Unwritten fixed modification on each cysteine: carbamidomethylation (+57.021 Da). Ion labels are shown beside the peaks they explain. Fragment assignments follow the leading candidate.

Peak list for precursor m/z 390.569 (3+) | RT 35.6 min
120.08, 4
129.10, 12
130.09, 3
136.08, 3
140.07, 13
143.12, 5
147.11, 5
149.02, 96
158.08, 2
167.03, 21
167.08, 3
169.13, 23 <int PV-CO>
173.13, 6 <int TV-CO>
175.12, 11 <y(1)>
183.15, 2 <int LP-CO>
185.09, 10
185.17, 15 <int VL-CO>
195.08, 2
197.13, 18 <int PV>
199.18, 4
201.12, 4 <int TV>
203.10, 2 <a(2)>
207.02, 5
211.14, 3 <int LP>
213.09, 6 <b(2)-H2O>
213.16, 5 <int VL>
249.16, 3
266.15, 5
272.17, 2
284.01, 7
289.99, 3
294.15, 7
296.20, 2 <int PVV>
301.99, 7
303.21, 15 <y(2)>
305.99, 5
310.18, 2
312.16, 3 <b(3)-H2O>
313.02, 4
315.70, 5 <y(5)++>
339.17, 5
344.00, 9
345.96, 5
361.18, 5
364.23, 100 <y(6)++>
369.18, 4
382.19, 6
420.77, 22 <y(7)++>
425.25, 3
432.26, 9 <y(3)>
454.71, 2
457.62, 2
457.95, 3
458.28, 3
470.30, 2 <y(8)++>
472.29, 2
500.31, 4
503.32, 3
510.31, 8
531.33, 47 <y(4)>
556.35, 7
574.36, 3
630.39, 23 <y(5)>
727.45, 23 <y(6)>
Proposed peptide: ETVLPVVEKR, confident
Modifications: none | Molecular formula: C52H92N14O16 | Monoisotopic mass: 1168.6816 Da | Bond coverage: 8 of 9 | Source protein: Exocyst complex component 8 (EXOC8, Q8IYI6) | Residues: 683-692 | Stretches of unproven order: E1-T2

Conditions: Sample from Homo sapiens. Fragmentation used: HCD.